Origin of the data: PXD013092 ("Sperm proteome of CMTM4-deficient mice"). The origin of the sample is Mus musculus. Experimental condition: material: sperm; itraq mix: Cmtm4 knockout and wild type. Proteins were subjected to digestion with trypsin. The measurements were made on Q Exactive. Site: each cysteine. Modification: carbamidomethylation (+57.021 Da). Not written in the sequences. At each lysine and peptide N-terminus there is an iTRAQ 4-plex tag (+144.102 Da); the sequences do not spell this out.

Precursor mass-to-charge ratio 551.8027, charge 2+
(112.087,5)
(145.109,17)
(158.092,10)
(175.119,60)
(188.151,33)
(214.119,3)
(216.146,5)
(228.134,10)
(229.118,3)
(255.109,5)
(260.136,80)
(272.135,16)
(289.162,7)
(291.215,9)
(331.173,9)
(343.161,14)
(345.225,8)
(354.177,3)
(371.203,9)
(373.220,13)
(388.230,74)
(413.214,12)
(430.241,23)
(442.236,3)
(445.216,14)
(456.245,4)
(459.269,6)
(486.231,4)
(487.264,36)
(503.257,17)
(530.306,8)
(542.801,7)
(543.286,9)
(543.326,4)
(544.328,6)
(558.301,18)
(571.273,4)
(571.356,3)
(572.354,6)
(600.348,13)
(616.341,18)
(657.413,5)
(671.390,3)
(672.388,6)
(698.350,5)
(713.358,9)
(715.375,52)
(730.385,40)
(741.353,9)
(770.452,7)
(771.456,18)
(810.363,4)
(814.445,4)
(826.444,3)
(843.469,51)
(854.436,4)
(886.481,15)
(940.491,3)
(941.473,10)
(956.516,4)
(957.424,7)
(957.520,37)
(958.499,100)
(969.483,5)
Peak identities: 175.119 = y1; 289.162 = y2; 388.230 = y3; 503.257 = y4; 616.341 = y5; 730.385 = y6; 843.469 = y7; 260.136 = b1; 373.220 = b2; 487.264 = b3; 600.348 = b4; 715.375 = b5; 814.445 = b6; 158.092 = y1-NH3; 272.135 = y2-NH3; 371.203 = y3-NH3; 486.231 = y4-NH3; 713.358 = y6-NH3; 826.444 = y7-NH3; 698.350 = b5-NH3; 345.225 = a2; 459.269 = a3; 572.354 = a4; 542.801 = precursor-H2O^2+; 543.286 = precursor-NH3^2+; 214.119 = int. VN; 228.134 = int. IN; 229.118 = int. LD; 343.161 = int. NLD; 456.245 = int. INLD; 112.087 = immonium R-NH3; 145.109 = intact tag
Interpretation: DINLDVNR 99%
PTMs: only the fixed ones; Calculated monoisotopic mass: 1101.5900 Da; Precursor mass error: +0.7 ppm; Matched intensity: 61%; Bonds covered: 7 of 7; Species: Mus musculus; Observed mass: 1101.591 Da